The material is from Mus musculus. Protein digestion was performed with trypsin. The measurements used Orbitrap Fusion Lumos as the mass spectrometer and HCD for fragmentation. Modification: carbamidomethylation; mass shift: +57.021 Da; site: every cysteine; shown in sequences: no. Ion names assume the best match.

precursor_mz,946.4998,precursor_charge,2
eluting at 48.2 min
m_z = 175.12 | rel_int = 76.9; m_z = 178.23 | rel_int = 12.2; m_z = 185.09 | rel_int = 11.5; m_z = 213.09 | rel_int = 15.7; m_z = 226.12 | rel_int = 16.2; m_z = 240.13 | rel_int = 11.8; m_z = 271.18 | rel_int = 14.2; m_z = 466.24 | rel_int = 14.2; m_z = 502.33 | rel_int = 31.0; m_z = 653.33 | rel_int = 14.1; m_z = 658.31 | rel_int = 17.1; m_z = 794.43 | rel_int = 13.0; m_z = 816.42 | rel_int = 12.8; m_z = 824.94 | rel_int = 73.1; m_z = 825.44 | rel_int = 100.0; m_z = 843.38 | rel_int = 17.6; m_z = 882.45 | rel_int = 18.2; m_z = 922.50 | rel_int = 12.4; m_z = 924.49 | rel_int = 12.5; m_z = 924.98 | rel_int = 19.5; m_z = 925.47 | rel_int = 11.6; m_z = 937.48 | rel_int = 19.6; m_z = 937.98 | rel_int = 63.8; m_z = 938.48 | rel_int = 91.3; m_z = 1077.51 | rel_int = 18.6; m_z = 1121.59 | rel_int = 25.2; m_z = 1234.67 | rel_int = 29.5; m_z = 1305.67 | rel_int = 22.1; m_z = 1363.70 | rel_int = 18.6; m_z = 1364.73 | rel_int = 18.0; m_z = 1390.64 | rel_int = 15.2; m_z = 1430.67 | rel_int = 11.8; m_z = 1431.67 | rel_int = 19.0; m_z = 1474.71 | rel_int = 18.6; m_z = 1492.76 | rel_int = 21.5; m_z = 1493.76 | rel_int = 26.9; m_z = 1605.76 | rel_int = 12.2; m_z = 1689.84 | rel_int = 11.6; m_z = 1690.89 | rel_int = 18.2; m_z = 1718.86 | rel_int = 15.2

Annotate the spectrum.
y1 +R (175.12), y4 +TIL (502.33), y6 +YE (794.43), y7 +Q (922.50), y9 +AQ (1121.59), y10 +L (1234.67), y11 +E (1363.70), y12 +E (1492.76), y13++ +R (824.94), y14++ +D (882.45), b5 (658.31), b11 (1390.64), y2-NH3 (271.18), y13-NH3++ (816.42), b2-H2O (226.12), precursor-H2O++ (937.48), precursor-NH3++ (937.98), y13++ isotope (825.44), precursor-NH3++ isotope (938.48), y12 isotope (1493.76)

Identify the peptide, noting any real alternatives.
{"KDREELAQQYETILR": 0.99}

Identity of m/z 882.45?
For m/z 882.45, the assignment is y14++: the last 14 residues (DREELAQQYETILR), charge 2+.

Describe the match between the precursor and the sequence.
Calculated m/z: 946.4972; error: +2.7 ppm.